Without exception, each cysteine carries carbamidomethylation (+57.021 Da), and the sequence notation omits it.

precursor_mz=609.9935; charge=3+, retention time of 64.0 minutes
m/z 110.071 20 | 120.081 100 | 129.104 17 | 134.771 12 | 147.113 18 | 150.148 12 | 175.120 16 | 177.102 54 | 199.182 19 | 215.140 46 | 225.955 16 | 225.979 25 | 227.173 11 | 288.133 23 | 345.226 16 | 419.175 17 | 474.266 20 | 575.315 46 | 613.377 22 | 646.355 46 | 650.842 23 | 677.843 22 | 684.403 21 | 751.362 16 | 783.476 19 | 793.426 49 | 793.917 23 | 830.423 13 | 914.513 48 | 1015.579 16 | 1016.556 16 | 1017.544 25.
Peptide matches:
  ELTIAHLEQFATEGLR: 90%
Elemental formula: C81H130N22O26
Theoretical neutral mass: 1826.9527 Da
Mass error: +3.3 ppm
Backbone bonds with an ion: 7 of 15
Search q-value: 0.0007
Observed mass: 1826.959 Da
Residues the ladder does not order: E1-A5, H6-Q9, G14-L15
Interpreted peaks:
mz,ion
110.071,immonium H
120.081,immonium F
175.120,y1
215.140,a2
345.226,y3
474.266,y4
575.315,y5
646.355,y6
650.842,y11^2
793.426,y7
1017.544,b9-H2O

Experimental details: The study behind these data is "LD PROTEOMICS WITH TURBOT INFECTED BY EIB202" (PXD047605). Organism(s): Scophthalmus maximus. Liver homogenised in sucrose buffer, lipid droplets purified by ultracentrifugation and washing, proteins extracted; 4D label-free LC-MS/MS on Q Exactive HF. Enzyme used for proteolysis: trypsin. Mass spectrometer Q Exactive HF, fragmentation HCD.